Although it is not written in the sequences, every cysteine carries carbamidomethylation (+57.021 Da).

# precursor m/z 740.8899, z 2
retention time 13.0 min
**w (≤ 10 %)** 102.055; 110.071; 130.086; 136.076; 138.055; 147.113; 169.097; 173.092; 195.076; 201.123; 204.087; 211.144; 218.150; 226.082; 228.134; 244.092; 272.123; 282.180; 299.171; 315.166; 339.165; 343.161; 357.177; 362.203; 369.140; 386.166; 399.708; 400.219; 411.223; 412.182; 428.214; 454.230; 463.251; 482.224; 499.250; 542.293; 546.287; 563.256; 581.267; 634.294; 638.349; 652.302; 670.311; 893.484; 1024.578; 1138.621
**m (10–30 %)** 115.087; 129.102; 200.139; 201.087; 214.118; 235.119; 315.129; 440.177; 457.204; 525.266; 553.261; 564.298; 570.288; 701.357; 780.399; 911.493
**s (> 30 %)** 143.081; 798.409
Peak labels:
- imm E, 102.055
- imm H, 110.071
- a2, 115.087
- y1-H2O, 129.102
- y1-NH3, 130.086
- b2, 143.081
- y1, 147.113
- int AE-CO, 173.092
- y2-H2O, 200.139
- int AE, 201.087
- y2-NH3, 201.123
- int IP, 211.144
- b3, 214.118
- y2, 218.150
- int EN-H2O, 226.082
- int NI, 228.134
- int PH, 235.119
- int EN, 244.092
- int AAE, 272.123
- int AEN, 315.129
- a4, 315.166
- int ENI-H2O, 339.165
- b4, 343.161
- int ENI, 357.177
- y4, 362.203
- int AAEN, 386.166
- y8^2, 399.708
- int AENI, 428.214
- b5-NH3, 440.177
- b5, 457.204
- y5, 463.251
- a6, 542.293
- y6-H2O, 546.287
- b6-NH3, 553.261
- y6, 564.298
- b6, 570.288
- int PHTTGS, 581.267
- y7, 701.357
- y8-H2O, 780.399
- y8, 798.409
- y9-H2O, 893.484
- y9, 911.493
- y10, 1024.578
- y11, 1138.621
Best candidate: AAAENIIPHTTGSAK
Estimated confidence: 99%
Also possible: -
Elemental formula: C63H105N19O22 | Matched intensity: 84% | Backbone bonds with an ion: 12 of 14 | Residues whose order the peaks leave open: G12-S13

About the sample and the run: The digest was prepared with trypsin. Instrument: Q Exactive (fragmentation by HCD).